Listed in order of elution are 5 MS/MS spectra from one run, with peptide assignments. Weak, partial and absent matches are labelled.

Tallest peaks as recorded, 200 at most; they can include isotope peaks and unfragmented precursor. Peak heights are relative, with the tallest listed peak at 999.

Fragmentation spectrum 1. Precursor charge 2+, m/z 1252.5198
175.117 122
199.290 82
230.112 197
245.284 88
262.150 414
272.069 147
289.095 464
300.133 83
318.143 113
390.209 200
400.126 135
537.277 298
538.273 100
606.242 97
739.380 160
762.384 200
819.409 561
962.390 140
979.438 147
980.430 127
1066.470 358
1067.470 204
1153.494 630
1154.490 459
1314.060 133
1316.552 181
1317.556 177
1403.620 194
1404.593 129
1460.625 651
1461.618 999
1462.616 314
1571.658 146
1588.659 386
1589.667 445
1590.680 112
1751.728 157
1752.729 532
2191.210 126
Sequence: FSTQC[Carbamidomethyl]QYQGSYSSC[Carbamidomethyl]GPQFQSR as its M+1 isotope
Estimated probability: 0.90
PTMs: carbamidomethylation on C5 and carbamidomethylation on C14; Share of listed intensity explained: 86%; From protein: Keratinocyte proline-rich protein (KPRP, Q5T749)
Peaks accounted for: 175.12 y1 | 262.15 y2 | 390.21 y3 | 537.28 y4 | 762.38 y6 | 819.41 y7 | 979.44 y8 | 1066.47 y9 | 1153.49 y10 | 1316.55 y11 | 1403.62 y12 | 1460.63 y13 | 1588.66 y14 | 1751.73 y15 | 1571.66 y14-NH3 | 318.14 b3-H2O | 606.24 b5-H2O | 230.11 internal TQ | 289.10 internal QC[Carbamidomethyl] | 1067.47 y9 13C | 1154.49 y10 13C | 1317.56 y11 13C | 1461.62 y13 13C | 1462.62 y13 13C2 | 1589.67 y14 13C | 1590.68 y14 13C2 | 1752.73 y15 13C

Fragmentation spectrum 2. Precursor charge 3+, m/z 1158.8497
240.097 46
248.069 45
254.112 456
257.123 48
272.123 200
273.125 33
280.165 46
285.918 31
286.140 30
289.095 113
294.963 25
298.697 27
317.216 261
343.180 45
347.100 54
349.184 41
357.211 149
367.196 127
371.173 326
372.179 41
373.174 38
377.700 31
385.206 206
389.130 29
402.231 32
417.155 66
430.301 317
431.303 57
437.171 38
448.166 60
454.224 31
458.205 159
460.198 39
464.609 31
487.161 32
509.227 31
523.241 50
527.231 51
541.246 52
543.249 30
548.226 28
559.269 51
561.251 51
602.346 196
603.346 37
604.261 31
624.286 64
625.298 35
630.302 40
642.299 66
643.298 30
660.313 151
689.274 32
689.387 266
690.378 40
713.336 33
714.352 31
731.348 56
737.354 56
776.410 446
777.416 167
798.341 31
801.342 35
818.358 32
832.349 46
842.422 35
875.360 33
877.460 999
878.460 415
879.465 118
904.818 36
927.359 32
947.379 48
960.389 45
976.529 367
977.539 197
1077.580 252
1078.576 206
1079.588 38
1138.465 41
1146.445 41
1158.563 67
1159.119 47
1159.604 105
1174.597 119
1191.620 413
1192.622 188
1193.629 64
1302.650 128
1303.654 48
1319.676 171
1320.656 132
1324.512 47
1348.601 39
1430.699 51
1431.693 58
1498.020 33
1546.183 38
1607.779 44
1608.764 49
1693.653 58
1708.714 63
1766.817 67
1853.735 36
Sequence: SSPIC[Carbamidomethyl]STTGDDKLC[Carbamidomethyl]ADSAC[Carbamidomethyl]QQNTVTSSGDLVAK as its M+1 isotope
Estimated probability: 0.80
Close rivals: SSPIC[Carbamidomethyl]STTGDDKLC[Carbamidomethyl]ADSAC[Carbamidomethyl]Q[Deamidated]QNTVTSSGDLVAK, probability 0.05
From protein: A-kinase anchor protein 13 (AKAP13, Q12802)
Peaks accounted for (first sequence): 317.22 y3 | 430.30 y4 | 602.35 y6 | 689.39 y7 | 776.41 y8 | 877.46 y9 | 976.53 y10 | 1077.58 y11 | 1191.62 y12 | 1319.68 y13 | 1607.78 y15 | 272.12 b3 | 385.21 b4 | 1708.71 b16 | 1174.60 y12-NH3 | 1302.65 y13-NH3 | 1430.70 y14-NH3 | 254.11 b3-H2O | 367.20 b4-H2O | 527.23 b5-H2O | 357.21 a4 | 248.07 internal C[Carbamidomethyl]S | 257.12 internal QQ | 286.14 internal GDL | 289.10 internal C[Carbamidomethyl]Q | 347.10 internal C[Carbamidomethyl]AD | 371.17 internal PIC[Carbamidomethyl] | 373.17 internal SGDL | 389.13 internal TGDD | 417.16 internal C[Carbamidomethyl]QQ | 458.21 internal SPIC[Carbamidomethyl] | 273.13 b3 13C | 372.18 internal PIC[Carbamidomethyl] 13C | 431.30 y4 13C | 603.35 y6 13C | 777.42 y8 13C | 878.46 y9 13C | 879.47 y9 13C2 | 977.54 y10 13C | 1078.58 y11 13C | 1079.59 y11 13C2 | 1192.62 y12 13C | 1193.63 y12 13C2 | 1303.65 y13-NH3 13C | 1431.69 y14-NH3 13C

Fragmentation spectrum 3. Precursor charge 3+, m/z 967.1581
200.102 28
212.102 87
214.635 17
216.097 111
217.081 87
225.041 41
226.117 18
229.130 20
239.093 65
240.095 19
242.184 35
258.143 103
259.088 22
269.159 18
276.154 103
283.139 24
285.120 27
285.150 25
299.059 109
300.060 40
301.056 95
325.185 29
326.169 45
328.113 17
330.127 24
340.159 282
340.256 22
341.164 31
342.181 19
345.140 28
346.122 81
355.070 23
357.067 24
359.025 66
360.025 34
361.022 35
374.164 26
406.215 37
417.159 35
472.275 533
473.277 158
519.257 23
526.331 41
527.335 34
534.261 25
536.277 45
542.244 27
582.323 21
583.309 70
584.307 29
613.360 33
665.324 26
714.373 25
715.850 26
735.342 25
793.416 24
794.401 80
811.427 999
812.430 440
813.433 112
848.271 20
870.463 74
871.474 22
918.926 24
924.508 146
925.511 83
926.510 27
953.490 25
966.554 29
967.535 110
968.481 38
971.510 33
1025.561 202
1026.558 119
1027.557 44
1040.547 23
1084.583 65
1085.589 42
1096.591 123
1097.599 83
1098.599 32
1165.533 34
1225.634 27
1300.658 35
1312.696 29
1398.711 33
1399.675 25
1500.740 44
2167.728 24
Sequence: LKGQVSQETLSEEASSQATLPNQPVEK as its M+1 isotope
Estimated probability: 0.90
PTMs: none; Share of listed intensity explained: 80%; From protein: Fanconi anemia group I protein (FANCI, Q9NVI1)
Peaks accounted for: 276.15 y2 | 472.28 y4 | 714.37 y6 | 811.43 y7 | 406.22 y7^2 | 924.51 y8 | 1025.56 y9 | 1096.59 y10 | 1398.71 y13 | 242.18 b2 | 526.33 b5 | 613.36 b6 | 870.46 b8 | 971.51 b9 | 1084.58 b10 | 1300.66 b12 | 1500.74 b14 | 794.40 b15^2 | 258.14 y2-H2O | 582.32 y5-H2O | 583.31 y5-NH3 | 793.42 y7-H2O | 953.49 b9-H2O | 200.10 internal QA | 212.10 internal PN | 216.10 internal SQ | 217.08 internal SE | 226.12 internal QP | 259.09 internal EE | 325.19 internal LPN | 326.17 internal PVE | 328.11 internal SEE-H2O | 330.13 internal EEA | 340.16 internal PNQ | 345.14 internal SQE | 346.12 internal SEE | 374.16 internal ASSQ | 417.16 internal SEEA | 536.28 internal PNQPV | 665.32 internal PNQPVE | 341.16 internal PNQ 13C | 473.28 y4 13C | 527.34 b5 13C | 812.43 y7 13C | 813.43 y7 13C2 | 925.51 y8 13C | 926.51 y8 13C2 | 1026.56 y9 13C | 1027.56 y9 13C2 | 1085.59 b10 13C | 1097.60 y10 13C | 1098.60 y10 13C2

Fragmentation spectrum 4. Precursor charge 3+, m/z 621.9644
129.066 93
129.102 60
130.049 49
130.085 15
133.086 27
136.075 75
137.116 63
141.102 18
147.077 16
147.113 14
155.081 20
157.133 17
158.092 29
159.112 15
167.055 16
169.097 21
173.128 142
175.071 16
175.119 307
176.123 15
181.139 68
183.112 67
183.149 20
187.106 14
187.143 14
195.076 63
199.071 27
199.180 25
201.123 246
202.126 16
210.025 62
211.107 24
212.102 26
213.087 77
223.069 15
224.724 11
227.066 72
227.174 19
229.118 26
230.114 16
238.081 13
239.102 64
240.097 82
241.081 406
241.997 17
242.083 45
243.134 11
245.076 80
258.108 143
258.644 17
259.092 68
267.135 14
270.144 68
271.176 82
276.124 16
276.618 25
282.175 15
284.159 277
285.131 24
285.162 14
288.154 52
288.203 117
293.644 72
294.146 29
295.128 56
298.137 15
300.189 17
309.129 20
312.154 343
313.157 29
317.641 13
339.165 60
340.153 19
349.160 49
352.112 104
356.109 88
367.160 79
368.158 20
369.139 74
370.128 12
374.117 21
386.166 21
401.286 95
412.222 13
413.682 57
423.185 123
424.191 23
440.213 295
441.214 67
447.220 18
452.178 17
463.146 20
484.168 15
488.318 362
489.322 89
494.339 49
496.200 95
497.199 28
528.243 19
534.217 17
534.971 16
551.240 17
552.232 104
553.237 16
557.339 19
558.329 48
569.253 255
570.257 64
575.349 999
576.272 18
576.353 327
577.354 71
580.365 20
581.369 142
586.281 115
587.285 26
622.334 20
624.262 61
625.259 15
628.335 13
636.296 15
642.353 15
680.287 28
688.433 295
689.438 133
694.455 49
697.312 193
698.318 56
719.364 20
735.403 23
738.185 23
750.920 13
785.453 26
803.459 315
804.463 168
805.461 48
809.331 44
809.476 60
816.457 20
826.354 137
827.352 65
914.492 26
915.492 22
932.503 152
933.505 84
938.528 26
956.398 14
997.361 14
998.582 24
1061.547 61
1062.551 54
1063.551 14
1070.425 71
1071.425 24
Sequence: [Acetyl]-M[Oxidation]EVQEQEEDISSLIR
Estimated probability: 0.90
PTMs: acetylation on the N-terminus and oxidation on M1; Share of listed intensity explained: 39%; From protein: DNA-dependent protein kinase catalytic subunit (PRKDC, P78527)
Peaks accounted for: 175.12 y1 | 288.20 y2 | 401.29 y3 | 488.32 y4 | 575.35 y5 | 688.43 y6 | 803.46 y7 | 932.50 y8 | 1061.55 y9 | 158.09 y1-NH3 | 271.18 y2-NH3 | 557.34 y5-H2O | 558.33 y5-NH3 | 785.45 y7-H2O | 914.49 y8-H2O | 270.14 internal ISS-H2O | 288.15 internal ISS | 356.11 internal EED-H2O | 368.16 internal QEQ-H2O | 374.12 internal EED | 386.17 internal QEQ | 176.12 y1 13C | 489.32 y4 13C | 576.35 y5 13C | 577.35 y5 13C2 | 689.44 y6 13C | 804.46 y7 13C | 805.46 y7 13C2 | 915.49 y8-H2O 13C | 933.51 y8 13C | 1062.55 y9 13C | 1063.55 y9 13C2

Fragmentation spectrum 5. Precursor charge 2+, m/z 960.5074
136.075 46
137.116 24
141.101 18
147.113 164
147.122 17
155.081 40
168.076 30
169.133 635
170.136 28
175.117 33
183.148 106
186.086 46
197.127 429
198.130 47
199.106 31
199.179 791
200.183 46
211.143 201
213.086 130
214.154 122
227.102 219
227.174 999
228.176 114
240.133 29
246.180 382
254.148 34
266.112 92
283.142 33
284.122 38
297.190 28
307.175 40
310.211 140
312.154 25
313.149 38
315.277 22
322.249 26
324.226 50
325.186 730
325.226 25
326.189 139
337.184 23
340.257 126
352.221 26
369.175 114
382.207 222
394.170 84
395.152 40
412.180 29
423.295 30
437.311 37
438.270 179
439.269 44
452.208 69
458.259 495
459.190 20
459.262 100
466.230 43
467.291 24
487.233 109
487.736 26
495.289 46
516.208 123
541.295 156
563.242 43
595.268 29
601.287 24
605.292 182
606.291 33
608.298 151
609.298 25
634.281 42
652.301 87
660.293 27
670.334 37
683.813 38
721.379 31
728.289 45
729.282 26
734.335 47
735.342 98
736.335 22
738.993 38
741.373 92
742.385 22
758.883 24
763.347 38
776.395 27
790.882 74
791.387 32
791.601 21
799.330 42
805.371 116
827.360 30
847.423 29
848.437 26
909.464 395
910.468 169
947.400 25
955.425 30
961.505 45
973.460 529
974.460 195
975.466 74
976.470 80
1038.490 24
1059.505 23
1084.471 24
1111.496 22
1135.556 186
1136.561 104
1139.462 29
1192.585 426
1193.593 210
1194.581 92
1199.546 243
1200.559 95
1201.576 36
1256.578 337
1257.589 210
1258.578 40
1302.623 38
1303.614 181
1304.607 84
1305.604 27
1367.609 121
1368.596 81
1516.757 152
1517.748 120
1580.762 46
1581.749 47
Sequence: IILPVQGPEPAAEM[Oxidation]PDVK
Estimated probability: 0.99
PTMs: oxidation on M14; Share of listed intensity explained: 71%; From protein: A-kinase anchor protein 13 (AKAP13, Q12802)
Peaks accounted for: 147.11 y1 | 246.18 y2 | 458.26 y4 | 605.29 y5 | 734.34 y6 | 805.37 y7 | 973.46 y9 | 487.23 y9^2 | 1199.55 y11 | 1256.58 y12 | 1580.76 y15 | 790.88 y15^2 | 847.42 y16^2 | 227.17 b2 | 340.26 b3 | 437.31 b4 | 541.30 y5-CH4SO | 670.33 y6-CH4SO | 741.37 y7-CH4SO | 909.46 y9-CH4SO | 1135.56 y11-CH4SO | 1192.59 y12-CH4SO | 1367.61 y13-NH3 | 683.81 y13-H2O^2 | 1516.76 y15-CH4SO | 758.88 y15-CH4SO^2 | 322.25 b3-H2O | 199.18 a2 | 240.13 internal PAA | 266.11 internal GPE-H2O | 284.12 internal GPE | 310.21 internal LPV | 312.15 internal PDV | 324.23 internal ILP | 325.19 internal PVQ | 369.18 internal EPAA | 382.21 internal PVQG | 412.18 internal QGPE | 423.30 internal ILPV | 438.27 internal LPVQ | 459.19 internal M[Oxidation]PDV | 466.23 internal PEPAA | 516.21 internal PAAEM[Oxidation] | 595.27 internal PEPAAE | 608.30 internal PVQGPE | 200.18 a2 13C | 228.18 b2 13C | 325.23 internal ILP 13C | 326.19 internal PVQ 13C | 439.27 internal LPVQ 13C | 459.26 y4 13C | 487.74 y9^2 13C | 606.29 y5 13C | 609.30 internal PVQGPE 13C | 791.39 y15^2 13C | 910.47 y9-CH4SO 13C | 974.46 y9 13C | 975.47 y9 13C2 | 976.47 y9 13C3 | 1136.56 y11-CH4SO 13C | 1193.59 y12-CH4SO 13C | 1200.56 y11 13C | 1257.59 y12 13C | 1517.75 y15-CH4SO 13C

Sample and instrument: Species: Homo sapiens. Sample conditions: strain: HEK293; material: NOX4 co-immunoprecipitate from cell lysate; treatment: bait: anti-NOX4 antibody; mixed: NOX4 overexpressing versus control HEK293 cells; fraction: gel slice 08. Proteins were cut into peptides with trypsin. The peptide ions were fragmented by HCD.